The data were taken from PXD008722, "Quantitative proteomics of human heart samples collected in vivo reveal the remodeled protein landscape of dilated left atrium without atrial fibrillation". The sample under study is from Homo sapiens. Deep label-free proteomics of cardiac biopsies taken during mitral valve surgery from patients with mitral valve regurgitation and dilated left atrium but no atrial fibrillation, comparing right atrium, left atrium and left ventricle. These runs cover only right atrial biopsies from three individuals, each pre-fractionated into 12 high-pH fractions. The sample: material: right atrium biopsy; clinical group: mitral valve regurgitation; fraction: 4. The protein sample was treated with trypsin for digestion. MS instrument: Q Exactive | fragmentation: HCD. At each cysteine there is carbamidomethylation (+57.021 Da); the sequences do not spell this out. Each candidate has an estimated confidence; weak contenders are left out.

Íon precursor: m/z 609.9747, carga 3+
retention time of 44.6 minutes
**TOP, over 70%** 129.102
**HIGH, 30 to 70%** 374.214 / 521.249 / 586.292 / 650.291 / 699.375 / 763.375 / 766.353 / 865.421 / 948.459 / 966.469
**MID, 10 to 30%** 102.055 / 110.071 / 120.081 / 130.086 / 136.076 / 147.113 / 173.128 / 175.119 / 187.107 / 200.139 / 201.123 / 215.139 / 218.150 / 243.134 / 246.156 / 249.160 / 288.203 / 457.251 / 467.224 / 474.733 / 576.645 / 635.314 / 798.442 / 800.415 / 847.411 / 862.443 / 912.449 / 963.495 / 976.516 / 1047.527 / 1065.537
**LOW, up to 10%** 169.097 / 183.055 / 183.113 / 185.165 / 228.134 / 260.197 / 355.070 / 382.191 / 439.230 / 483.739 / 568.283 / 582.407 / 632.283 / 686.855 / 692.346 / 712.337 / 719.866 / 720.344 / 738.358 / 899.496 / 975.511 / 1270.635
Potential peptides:
1. LDTHPAMVTVLEM(ox)GAAR	99%
Mods: oxidation on M13
Theoretical neutral mass: 1826.9019 Da
Intensity explained: 66%
Bond coverage: 11 of 16
Species: Homo sapiens
Marked peaks:
* 102.055 = Imm-E
* 110.071 = Imm-H
* 169.097 = int PA
* 175.119 = y1
* 201.123 = a2
* 215.139 = int LE-CO
* 243.134 = int LE
* 246.156 = y2
* 374.214 = y4
* 382.191 = y7(2+)
* 439.230 = a4
* 457.251 = y5-CH4SO
* 467.224 = b4
* 474.733 = b9-H2O(2+)
* 483.739 = b9(2+)
* 521.249 = y5
* 586.292 = y6-CH4SO
* 632.283 = y6-H2O
* 635.314 = b6
* 650.291 = y6
* 699.375 = y7-CH4SO
* 738.358 = a7
* 763.375 = y7
* 766.353 = b7
* 798.442 = y8-CH4SO
* 847.411 = b8-H2O
* 862.443 = y8
* 865.421 = b8
* 899.496 = y9-CH4SO
* 948.459 = b9-H2O
* 963.495 = y9
* 966.469 = b9
* 1047.527 = b10-H2O
* 1065.537 = b10